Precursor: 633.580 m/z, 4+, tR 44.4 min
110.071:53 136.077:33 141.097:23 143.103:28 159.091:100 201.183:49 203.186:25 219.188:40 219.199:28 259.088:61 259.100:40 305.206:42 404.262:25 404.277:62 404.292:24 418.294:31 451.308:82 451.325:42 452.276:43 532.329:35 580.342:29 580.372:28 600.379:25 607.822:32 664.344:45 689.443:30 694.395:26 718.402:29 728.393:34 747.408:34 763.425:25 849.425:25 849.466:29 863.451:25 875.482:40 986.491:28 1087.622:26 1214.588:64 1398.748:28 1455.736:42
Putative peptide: (itraq8)-VQWMHIDLAGPVWNEK(itraq8)
Confidence: very strong
Alternatives: n/a
Modifications: an iTRAQ 8-plex tag on the N-terminus and an iTRAQ 8-plex tag on K16
Theoretical neutral mass: 2530.3616 Da
Explained intensity: 49%
Bond coverage: 12 of 15
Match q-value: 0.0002
Matched peaks: 110.071 [imm(H)], 159.091 [imm(W)], 305.206 [intact tag], 404.277 [b1], 451.325 [y1], 532.329 [b2], 580.372 [y2], 607.822 [b7++], 664.344 [b8++], 694.395 [y3], 718.402 [b3], 728.393 [b10++], 849.466 [b4], 863.451 [y4-NH3], 986.491 [b5], 1214.588 [b7], 1398.748 [b9], 1455.736 [b10]

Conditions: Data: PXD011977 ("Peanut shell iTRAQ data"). The sample derives from Arachis hypogaea. Sample conditions: run type: fraction series; material: shell; extract: high-pH reversed-phase peptide fraction; itraq channels: mixed treatment conditions. The digesting enzyme was trypsin. The spectra were recorded on TripleTOF 5600.